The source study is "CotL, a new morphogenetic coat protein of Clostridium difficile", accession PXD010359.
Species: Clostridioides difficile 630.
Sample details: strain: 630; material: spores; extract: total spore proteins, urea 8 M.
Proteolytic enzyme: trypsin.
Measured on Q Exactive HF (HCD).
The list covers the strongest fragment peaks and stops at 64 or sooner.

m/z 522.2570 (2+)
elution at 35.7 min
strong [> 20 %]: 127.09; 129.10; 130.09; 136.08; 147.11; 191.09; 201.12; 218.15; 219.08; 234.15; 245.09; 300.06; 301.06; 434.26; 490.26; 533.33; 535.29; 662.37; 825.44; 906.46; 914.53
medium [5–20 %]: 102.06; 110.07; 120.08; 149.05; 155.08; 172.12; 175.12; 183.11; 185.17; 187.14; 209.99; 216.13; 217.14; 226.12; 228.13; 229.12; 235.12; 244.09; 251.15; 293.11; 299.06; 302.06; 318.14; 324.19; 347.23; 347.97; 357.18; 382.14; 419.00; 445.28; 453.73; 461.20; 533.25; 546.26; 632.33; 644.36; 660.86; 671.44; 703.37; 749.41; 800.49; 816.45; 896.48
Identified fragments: {"147.11": "y1 +K", "234.15": "y2 +S", "347.23": "y3 +I", "434.26": "y4 +S", "533.33": "y5 +V", "662.37": "y6 +E", "825.44": "y7 +Y", "896.48": "y8 +A", "219.08": "b2 +M[+15.9949]A", "382.14": "b3 +Y", "129.10": "y1-H2O", "130.09": "y1-NH3", "216.13": "y2-H2O", "644.36": "y6-H2O", "155.08": "b2-CH4SO", "318.14": "b3-CH4SO", "546.26": "b5-CH4SO", "191.09": "a2", "490.26": "prec-CH4SO++", "102.06": "imm. E", "136.08": "imm. Y"}
Top candidate: M[+15.9949]AYEVSISK (confident, 99%)
Modifications: oxidation on M1; Molecular formula: C45H74N10O16S; Calculated mass: 1042.5005 Da; Mass error: -1.0 ppm; Intensity explained: 51%; Bonds covered: 8 of 8; Protein's organism: Clostridioides difficile; Measured neutral mass: 1042.499 Da